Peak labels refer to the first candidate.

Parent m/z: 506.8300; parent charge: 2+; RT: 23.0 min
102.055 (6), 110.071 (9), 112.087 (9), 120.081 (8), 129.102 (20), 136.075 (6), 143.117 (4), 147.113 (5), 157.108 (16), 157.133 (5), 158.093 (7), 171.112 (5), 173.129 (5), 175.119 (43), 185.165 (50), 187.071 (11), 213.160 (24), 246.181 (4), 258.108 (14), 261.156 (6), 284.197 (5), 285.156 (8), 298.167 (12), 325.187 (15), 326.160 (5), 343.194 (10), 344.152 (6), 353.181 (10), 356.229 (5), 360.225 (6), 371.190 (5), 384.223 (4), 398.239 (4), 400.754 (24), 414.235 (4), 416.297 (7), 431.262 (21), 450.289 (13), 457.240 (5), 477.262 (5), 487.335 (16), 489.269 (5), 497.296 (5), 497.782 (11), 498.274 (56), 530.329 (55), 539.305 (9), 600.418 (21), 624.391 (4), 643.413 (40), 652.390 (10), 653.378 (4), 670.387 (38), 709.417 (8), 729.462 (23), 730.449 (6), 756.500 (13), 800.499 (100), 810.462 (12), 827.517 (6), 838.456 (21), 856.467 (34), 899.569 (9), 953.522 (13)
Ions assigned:
m/z 175.12: y1
m/z 416.30: y3
m/z 487.34: y4
m/z 600.42: y5
m/z 729.46: y6
m/z 800.50: y7
m/z 400.75: y7^2
m/z 899.57: y8
m/z 450.29: y8^2
m/z 213.16: b2
m/z 284.20: b3
m/z 157.11: y1-H2O
m/z 158.09: y1-NH3
m/z 356.23: y6-H2O^2
m/z 185.17: a2
m/z 102.06: E immonium
m/z 112.09: R-NH3 immonium
Sequence: LVAELAKLR
Estimated probability: 0.99
Next best: none
Modified residues: none | Elemental formula: C46H85N13O12 | Bonds covered: 7 of 8 | From protein: HlyD family efflux transporter periplasmic adaptor subunit (Amuc_0694, B2UPZ6) | Protein's organism: Akkermansia muciniphila | Precursor neutral mass: 1011.645 Da
Apparently also in the isolation window: EGALIVANVK/2 at m/z 507.30, with y1 147.11, b2 187.07, y2 246.18, b3 258.11, y3 360.23, b4 371.19, y4 431.26, y5 530.33, y6 643.41, y7 756.50

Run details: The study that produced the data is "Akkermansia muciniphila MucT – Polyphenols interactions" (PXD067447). Taxon: Akkermansia muciniphila ATCC BAA-835. Sample details: strain: MucT (ATCC BAA-835); material: cells; medium: basal medium; treatment: vehicle control; time: 21 h. Protease used: trypsin. The instrument was Orbitrap Exploris 480, and the fragmentation method was HCD.